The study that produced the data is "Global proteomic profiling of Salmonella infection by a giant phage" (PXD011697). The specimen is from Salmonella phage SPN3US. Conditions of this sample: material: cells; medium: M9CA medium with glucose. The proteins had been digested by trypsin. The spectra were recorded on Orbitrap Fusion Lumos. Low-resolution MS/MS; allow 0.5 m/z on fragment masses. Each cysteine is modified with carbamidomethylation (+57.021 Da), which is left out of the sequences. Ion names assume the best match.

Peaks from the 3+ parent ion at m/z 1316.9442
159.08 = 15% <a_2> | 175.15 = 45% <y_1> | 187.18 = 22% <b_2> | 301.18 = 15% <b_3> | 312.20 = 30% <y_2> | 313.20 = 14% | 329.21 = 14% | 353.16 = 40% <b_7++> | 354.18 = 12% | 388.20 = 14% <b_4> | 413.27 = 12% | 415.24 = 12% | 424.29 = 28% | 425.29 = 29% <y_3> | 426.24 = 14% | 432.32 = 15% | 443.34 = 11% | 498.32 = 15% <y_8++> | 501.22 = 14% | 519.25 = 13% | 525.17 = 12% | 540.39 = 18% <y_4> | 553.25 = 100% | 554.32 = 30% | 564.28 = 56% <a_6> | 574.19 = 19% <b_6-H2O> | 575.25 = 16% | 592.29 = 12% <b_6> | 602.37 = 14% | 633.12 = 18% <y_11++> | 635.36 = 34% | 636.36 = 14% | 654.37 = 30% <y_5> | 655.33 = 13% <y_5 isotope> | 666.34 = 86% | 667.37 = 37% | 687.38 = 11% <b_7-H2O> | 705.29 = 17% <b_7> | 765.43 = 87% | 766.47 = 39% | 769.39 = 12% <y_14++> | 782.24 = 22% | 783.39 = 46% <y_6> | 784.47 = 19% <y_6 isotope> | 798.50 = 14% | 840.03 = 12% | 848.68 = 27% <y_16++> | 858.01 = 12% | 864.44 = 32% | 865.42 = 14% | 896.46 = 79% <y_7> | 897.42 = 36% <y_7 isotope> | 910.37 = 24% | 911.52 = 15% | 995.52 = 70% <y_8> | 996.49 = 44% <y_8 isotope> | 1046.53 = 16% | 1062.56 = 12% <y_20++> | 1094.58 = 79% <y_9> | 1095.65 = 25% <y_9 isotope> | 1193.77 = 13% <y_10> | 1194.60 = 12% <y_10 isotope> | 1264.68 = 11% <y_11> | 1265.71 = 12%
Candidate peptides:
1. SVNSM(+15.99)GLGMM(+15.99)GGGSLDDALGELETGSADAVVVLENDLHR, more likely than not
2. SVNSM(+15.99)GLGM(+15.99)MGGGSLDDALGELETGSADAVVVLENDLHR, less likely
These differ only in where the modification sits.
Observed mass: 3947.811 Da